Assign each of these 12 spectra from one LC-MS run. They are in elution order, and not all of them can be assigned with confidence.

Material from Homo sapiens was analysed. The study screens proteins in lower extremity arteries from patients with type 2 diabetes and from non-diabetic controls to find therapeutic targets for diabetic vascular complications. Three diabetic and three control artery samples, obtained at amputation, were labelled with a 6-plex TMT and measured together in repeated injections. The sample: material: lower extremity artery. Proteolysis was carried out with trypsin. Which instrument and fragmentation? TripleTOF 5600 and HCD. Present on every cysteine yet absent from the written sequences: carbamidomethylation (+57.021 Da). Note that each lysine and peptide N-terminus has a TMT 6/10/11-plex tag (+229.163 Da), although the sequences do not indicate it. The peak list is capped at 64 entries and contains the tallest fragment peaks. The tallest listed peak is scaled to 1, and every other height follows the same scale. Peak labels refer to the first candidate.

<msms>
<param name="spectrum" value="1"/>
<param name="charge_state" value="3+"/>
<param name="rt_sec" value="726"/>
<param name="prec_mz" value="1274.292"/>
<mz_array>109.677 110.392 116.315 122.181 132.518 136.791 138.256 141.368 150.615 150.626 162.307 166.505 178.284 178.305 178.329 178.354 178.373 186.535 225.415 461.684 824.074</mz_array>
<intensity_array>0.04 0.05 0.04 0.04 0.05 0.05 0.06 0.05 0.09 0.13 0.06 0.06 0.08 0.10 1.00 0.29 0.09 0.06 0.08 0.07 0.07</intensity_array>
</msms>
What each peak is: none
Assignment: not identified

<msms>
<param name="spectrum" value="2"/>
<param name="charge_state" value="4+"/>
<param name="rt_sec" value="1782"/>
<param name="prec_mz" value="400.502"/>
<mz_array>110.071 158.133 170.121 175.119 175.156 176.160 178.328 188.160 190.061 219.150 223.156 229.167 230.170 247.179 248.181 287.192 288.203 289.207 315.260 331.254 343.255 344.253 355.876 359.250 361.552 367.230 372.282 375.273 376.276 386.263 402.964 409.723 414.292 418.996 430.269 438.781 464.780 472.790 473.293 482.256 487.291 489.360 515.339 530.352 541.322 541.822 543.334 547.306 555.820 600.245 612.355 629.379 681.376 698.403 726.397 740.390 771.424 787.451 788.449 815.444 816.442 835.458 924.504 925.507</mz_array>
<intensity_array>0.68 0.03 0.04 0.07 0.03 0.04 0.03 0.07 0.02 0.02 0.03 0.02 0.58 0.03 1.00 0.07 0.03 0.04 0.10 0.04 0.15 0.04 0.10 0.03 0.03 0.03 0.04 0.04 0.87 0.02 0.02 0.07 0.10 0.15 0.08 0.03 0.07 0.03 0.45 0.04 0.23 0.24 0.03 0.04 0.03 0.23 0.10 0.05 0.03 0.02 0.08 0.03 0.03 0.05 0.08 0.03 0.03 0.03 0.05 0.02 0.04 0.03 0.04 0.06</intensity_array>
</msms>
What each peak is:
376.28: y1
489.36: y2
386.26: b3++
487.29: b5++
555.82: b6++
359.25: y1-NH3
547.31: b6-NH3++
289.21: a1
110.07: imm H
230.17: whole tag
Assignment: SKPSDHIK (0.30); alternatively SKPSDHLK (0.30)

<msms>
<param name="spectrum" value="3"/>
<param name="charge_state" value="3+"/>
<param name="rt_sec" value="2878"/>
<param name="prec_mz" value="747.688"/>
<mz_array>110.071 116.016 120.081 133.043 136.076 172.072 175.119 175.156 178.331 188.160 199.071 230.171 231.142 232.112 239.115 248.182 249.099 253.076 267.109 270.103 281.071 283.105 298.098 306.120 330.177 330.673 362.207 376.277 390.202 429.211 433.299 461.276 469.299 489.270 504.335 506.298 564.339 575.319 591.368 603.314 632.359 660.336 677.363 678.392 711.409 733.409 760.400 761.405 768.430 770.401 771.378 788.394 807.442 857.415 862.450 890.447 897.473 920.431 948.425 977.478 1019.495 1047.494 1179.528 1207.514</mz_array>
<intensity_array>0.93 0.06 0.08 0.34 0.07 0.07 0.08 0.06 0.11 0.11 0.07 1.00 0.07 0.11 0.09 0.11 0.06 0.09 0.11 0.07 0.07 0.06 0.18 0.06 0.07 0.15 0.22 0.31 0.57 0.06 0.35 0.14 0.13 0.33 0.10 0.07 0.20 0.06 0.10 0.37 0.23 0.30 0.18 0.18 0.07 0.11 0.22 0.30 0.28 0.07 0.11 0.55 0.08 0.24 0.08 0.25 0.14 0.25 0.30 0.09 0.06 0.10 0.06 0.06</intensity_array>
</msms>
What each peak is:
376.28: y1
433.30: y2
564.34: y3
711.41: y4
768.43: y5
897.47: y6
390.20: b1
489.27: b2
603.31: b3
660.34: b4
788.39: b5
948.43: b6
1047.49: b7
362.21: a1
461.28: a2
575.32: a3
760.40: a5
920.43: a6
1019.50: a7
172.07: internal NG
239.12: internal HE-CO
249.10: internal HE-H2O
267.11: internal HE
270.10: internal CH-CO
298.10: internal CH
110.07: imm H
120.08: imm F
133.04: imm C(cam)
230.17: whole tag
Assignment: CVNGQCVCHEGFMGK (0.99)
Mods: only the fixed ones | Calculated mass: 2240.0365 Da

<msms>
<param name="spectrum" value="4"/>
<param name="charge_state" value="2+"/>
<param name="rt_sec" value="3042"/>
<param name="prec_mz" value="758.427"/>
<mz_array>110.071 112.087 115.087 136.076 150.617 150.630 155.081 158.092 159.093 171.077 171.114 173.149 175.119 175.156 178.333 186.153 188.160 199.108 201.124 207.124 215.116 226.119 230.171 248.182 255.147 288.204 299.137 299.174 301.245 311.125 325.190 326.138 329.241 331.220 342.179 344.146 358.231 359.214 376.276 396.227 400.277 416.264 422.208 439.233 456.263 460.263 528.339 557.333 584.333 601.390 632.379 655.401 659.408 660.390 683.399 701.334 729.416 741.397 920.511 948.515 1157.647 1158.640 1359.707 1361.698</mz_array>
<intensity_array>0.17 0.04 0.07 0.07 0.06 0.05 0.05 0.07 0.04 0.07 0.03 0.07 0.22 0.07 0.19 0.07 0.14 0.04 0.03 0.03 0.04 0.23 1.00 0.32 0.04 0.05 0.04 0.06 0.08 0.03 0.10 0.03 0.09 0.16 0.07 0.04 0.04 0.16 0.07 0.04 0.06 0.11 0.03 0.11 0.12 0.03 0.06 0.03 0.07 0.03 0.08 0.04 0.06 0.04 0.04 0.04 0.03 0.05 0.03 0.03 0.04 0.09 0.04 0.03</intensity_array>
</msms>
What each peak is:
175.12: y1
359.21: b1
456.26: b2
584.33: b3
683.40: b4
1157.65: b8
158.09: y1-NH3
342.18: y3-NH3
439.23: y4-NH3
331.22: a1
655.40: a4
325.19: internal PQV
112.09: imm R-NH3
136.08: imm Y
230.17: whole tag
Assignment: EPQVYTLPPSR (0.65)

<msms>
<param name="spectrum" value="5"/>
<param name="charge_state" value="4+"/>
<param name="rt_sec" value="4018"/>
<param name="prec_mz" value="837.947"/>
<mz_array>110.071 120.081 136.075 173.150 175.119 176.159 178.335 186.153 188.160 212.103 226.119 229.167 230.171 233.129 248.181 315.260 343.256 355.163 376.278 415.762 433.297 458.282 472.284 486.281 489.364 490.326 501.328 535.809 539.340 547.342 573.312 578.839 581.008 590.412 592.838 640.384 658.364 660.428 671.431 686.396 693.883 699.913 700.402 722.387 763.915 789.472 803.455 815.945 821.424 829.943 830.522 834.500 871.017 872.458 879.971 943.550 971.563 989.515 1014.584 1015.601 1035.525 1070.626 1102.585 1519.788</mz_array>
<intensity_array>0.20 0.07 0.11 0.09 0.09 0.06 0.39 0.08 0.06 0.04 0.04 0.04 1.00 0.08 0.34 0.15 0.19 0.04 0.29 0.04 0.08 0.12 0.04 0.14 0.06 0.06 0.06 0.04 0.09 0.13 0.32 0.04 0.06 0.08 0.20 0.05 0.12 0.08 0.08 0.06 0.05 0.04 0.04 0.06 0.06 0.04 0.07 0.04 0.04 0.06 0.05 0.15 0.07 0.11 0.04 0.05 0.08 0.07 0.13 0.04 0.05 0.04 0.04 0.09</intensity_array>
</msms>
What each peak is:
376.28: y1
433.30: y2
547.34: y3
660.43: y4
789.47: y5
1014.58: y7
343.26: b1
671.43: b4
834.50: b5
971.56: b6
486.28: b6++
1070.63: b7
535.81: b7++
592.84: b8++
658.36: b9++
693.88: b10++
722.39: b11++
829.94: b13++
763.92: b12-H2O++
821.42: b13-NH3++
315.26: a1
355.16: internal PQE
110.07: imm H
136.08: imm Y
230.17: whole tag
Assignment: IVQTYHVNMAGTNPYTTITPQEINGK (0.99)
Mods: only the fixed ones | Calculated mass: 3347.7590 Da

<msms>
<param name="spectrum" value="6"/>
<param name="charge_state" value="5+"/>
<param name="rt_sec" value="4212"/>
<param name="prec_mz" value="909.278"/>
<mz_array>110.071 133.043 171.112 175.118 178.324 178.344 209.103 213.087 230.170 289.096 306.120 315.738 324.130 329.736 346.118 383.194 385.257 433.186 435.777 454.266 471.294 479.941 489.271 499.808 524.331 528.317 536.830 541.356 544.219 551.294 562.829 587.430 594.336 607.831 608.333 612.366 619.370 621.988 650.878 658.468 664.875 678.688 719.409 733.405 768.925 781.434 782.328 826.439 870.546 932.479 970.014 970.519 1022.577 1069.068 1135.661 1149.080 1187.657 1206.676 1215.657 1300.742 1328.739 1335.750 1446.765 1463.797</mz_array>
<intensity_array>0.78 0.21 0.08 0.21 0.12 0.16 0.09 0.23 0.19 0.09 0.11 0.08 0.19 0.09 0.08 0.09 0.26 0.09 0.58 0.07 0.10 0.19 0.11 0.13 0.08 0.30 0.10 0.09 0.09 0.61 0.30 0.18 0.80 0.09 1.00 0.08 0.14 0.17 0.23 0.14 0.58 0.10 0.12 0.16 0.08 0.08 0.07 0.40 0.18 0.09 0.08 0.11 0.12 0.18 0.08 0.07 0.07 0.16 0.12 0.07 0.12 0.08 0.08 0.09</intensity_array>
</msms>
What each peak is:
175.12: y1
385.26: y3
541.36: y4
612.37: y10++
970.01: y16++
1069.07: y18++
1149.08: y19++
587.43: b1
658.47: b2
329.74: b2++
870.55: b4
435.78: b4++
471.29: b5++
499.81: b6++
528.32: b7++
1215.66: b8
608.33: b8++
1328.74: b9
664.88: b9++
733.41: b10++
489.27: b10+++
768.93: b11++
826.44: b12++
551.29: b12+++
932.48: b14++
621.99: b14+++
678.69: b16+++
524.33: y4-NH3
781.43: y6-NH3
1022.58: y8-NH3
1135.66: y9-NH3
1335.75: y11-NH3
1463.80: y12-NH3
1187.66: a8
1300.74: a9
171.11: internal LG
209.10: internal HA
213.09: internal PD
289.10: internal CQ
324.13: internal HAD
346.12: internal GCQ
383.19: internal PDLG
544.22: internal PTGCQ
110.07: imm H
133.04: imm C(cam)
230.17: whole tag
970.52: y16++ iso1
Assignment: KAPDAGGCLHADPDLGVLCPTGCQLQEALLQQERPIR (0.99)
Mods: only the fixed ones | Calculated mass: 4541.3347 Da

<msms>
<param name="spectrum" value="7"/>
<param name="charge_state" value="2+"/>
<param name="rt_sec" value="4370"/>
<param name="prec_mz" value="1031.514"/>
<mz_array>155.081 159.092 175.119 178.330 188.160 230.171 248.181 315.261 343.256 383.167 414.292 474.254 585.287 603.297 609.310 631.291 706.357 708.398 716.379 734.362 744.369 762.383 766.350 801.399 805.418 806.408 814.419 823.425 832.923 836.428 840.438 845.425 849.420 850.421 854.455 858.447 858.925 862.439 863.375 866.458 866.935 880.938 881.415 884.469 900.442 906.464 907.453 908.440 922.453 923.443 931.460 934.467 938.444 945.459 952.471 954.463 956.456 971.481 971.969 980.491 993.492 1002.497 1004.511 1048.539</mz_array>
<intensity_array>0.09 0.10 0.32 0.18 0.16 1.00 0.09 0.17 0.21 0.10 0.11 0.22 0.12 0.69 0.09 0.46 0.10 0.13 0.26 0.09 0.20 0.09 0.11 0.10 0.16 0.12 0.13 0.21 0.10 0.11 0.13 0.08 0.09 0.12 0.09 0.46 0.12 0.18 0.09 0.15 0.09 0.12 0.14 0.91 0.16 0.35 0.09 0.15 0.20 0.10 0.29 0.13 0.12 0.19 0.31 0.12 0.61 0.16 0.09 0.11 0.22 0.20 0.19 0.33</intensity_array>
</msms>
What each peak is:
175.12: y1
814.42: y7
343.26: b1
414.29: b2
734.36: b4
956.46: y8-H2O
315.26: a1
706.36: a4
159.09: imm W
230.17: whole tag
Assignment: LACCVVGVCGPGLWER (0.35)

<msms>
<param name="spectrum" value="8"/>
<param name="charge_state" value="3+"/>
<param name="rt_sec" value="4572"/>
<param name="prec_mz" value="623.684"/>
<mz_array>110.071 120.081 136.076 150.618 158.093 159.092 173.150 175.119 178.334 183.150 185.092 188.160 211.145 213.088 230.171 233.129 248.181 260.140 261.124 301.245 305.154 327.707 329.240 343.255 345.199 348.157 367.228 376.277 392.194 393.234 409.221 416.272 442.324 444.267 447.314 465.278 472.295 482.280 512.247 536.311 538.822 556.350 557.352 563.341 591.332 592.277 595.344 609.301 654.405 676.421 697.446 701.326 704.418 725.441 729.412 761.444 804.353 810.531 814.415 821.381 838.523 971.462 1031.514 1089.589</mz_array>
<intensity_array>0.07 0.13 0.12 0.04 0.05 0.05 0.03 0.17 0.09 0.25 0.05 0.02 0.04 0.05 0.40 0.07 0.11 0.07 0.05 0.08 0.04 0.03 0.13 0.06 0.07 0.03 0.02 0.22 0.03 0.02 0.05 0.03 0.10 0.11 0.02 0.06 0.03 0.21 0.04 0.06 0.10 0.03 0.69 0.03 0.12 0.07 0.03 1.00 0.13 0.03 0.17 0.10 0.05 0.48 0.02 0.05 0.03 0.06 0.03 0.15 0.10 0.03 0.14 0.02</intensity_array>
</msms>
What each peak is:
175.12: y1
512.25: y4
609.30: y5
305.15: y5++
821.38: y7
1031.51: y9
329.24: b1
442.32: b2
557.35: b3
654.41: b4
725.44: b5
838.52: b6
158.09: y1-NH3
592.28: y5-NH3
804.35: y7-NH3
301.25: a1
697.45: a5
810.53: a6
183.15: internal IP-CO
185.09: internal DP-CO
211.15: internal IP
213.09: internal DP
233.13: internal PY-CO
261.12: internal PY
348.16: internal PYS
136.08: imm Y
230.17: whole tag
Assignment: VLDPAIPIPDPYSSR (0.99)
Mods: only the fixed ones | Calculated mass: 1868.0247 Da

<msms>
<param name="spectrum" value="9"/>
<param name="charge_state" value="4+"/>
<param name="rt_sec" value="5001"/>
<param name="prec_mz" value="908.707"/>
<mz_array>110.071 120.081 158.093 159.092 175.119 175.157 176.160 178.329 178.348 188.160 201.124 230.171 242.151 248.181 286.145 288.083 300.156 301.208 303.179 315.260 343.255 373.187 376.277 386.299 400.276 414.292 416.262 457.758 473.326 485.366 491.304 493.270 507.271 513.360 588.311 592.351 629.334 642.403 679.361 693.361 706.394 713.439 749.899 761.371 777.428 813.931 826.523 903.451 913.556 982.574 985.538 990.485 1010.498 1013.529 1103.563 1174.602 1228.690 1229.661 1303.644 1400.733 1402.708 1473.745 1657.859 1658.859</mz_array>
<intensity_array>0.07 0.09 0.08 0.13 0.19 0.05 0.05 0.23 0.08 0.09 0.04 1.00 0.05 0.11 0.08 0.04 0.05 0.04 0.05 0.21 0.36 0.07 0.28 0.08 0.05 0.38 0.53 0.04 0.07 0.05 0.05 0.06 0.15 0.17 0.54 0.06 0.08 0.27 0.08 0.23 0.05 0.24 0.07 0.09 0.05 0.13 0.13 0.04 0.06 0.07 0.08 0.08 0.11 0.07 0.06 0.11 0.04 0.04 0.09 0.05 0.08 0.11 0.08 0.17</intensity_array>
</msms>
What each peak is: none
Assignment: no peptide assigned

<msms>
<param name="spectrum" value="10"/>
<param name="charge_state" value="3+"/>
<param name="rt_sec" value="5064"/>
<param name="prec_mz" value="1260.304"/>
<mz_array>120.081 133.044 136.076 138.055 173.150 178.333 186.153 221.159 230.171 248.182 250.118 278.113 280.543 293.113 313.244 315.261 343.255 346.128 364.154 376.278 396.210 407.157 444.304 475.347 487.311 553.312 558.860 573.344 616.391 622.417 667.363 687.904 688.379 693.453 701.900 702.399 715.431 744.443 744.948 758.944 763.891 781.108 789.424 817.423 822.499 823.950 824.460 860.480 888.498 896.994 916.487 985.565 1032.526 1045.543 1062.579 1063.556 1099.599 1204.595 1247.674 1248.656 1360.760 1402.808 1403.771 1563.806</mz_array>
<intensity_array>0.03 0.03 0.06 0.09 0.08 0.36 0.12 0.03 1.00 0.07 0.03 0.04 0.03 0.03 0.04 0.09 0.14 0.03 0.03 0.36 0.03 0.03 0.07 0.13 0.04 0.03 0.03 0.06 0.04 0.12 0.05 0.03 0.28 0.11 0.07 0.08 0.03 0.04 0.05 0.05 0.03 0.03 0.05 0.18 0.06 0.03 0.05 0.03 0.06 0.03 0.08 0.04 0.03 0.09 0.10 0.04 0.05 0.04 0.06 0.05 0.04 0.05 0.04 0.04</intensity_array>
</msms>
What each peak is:
376.28: y1
475.35: y2
622.42: y3
693.45: y4
822.50: y5
985.57: y6
1099.60: y7
553.31: b5++
667.36: b7++
763.89: y11-NH3++
120.08: imm F
133.04: imm C(cam)
136.08: imm Y
230.17: whole tag
Assignment: MKEEEVEALMAGQEDSNGCINYEAFVK (0.90)
Mods: only the fixed ones | Calculated mass: 3777.8508 Da

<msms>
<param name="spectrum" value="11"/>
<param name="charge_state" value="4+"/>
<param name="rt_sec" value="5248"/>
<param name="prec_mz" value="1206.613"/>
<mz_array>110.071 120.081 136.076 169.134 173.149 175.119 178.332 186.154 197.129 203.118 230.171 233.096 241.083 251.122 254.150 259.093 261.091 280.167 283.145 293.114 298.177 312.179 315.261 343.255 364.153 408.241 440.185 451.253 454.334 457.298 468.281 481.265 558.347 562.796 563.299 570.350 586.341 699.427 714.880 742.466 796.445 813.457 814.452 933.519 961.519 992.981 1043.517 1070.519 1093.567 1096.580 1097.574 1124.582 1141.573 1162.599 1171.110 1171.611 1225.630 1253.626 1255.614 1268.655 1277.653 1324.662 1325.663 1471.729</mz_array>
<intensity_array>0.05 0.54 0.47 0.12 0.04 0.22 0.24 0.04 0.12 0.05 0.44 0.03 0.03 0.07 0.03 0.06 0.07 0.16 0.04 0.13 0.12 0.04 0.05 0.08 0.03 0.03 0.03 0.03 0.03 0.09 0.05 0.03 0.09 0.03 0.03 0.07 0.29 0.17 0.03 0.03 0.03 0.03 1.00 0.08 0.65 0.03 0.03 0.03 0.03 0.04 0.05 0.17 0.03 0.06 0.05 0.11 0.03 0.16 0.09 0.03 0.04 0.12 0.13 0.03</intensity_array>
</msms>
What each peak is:
175.12: y1
468.28: y3
1171.11: y17++
343.26: b1
457.30: b2
586.34: b3
699.43: b4
814.45: b5
961.52: b6
1124.58: b7
1253.63: b8
1324.66: b9
1471.73: b10
451.25: y3-NH3
1162.60: y17-NH3++
796.45: b5-H2O
315.26: a1
558.35: a3
1225.63: a8
169.13: internal PV-CO
197.13: internal PV
233.10: internal ME-CO
241.08: internal EE-H2O
259.09: internal EE
261.09: internal ME
280.17: internal PVT-H2O
293.11: internal YE
298.18: internal PVT
364.15: internal YEA
440.19: internal FYE
570.35: internal PDK
110.07: imm H
120.08: imm F
136.08: imm Y
230.17: whole tag
1171.61: y17++ iso1
1325.66: b9 iso1
Assignment: LNEIDFYEAFMEEPVTIPDKPNSEEEIVNFVEEHRR (0.90)
Mods: only the fixed ones | Calculated mass: 4822.3842 Da

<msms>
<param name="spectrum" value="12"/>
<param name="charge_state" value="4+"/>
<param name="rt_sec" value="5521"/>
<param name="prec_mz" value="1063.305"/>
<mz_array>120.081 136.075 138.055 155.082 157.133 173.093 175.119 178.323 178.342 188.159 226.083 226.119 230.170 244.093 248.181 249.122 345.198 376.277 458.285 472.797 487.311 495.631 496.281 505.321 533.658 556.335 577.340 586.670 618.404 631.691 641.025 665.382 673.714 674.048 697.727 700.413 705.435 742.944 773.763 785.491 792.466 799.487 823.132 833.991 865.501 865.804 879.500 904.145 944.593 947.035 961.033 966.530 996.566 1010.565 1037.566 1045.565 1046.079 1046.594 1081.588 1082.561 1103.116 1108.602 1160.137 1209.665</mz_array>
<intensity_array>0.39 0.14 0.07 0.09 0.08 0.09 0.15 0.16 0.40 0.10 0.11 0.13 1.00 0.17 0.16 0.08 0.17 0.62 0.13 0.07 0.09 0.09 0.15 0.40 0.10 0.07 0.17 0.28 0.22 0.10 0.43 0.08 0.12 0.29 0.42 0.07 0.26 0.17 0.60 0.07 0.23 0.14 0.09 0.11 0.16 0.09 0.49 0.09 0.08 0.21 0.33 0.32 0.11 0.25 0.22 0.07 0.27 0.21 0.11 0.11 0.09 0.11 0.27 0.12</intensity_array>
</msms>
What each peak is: none
Assignment: unidentified